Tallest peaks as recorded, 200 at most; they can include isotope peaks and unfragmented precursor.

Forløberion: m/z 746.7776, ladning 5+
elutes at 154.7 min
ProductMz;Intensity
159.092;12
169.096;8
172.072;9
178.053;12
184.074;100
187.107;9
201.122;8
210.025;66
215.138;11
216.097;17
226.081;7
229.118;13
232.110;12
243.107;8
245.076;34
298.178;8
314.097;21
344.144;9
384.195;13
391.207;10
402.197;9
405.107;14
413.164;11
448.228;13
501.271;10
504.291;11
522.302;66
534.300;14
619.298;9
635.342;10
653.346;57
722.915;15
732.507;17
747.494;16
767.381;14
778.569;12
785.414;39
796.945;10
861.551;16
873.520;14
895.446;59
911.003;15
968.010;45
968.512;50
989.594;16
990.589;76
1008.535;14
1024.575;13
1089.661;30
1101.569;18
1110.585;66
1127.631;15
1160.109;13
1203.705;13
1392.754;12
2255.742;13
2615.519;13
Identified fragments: 522.302 [b5], 895.446 [b8], 653.346 [b6], 968.512 [y17(2+)+i], 968.010 [y17(2+)], 785.414 [y7], 1101.569 [y20-NH3(2+)], 722.915 [y13(2+)], 1127.631 [y10], 405.107 [DEC[+57.0215] internal], 767.381 [b7], 1008.535 [b9], 384.195 [b7(2+)], 448.228 [b8(2+)], 1024.575 [y18(2+)], 504.291 [b5-H2O], 391.207 [b4-H2O], 635.342 [b6-H2O], 344.144 [LDD internal]
Likeliest peptide: HGITIMNQIDEC[+57.0215]VGNLDDLFGFLTKLSELHATK
Certainty: 90%
PTMs: carbamidomethylation on C12 | Calculated mass: 3728.8542 Da | Error: -0.7 ppm | Share of listed intensity explained: 39% | Backbone bonds with an ion: 10 of 32 | From protein: Alpha-globin (Q91990) | Protein positions: 60-92 | Species: Salmo salar | Neutral mass: 3728.852 Da | Order not shown by the fragments: H1-I5, D10-N15, D17-F20, G21-L23, T24-L26, S27-K33

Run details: Sample origin: Salmo salar. Cleavage enzyme: trypsin. Spectra from Q Exactive.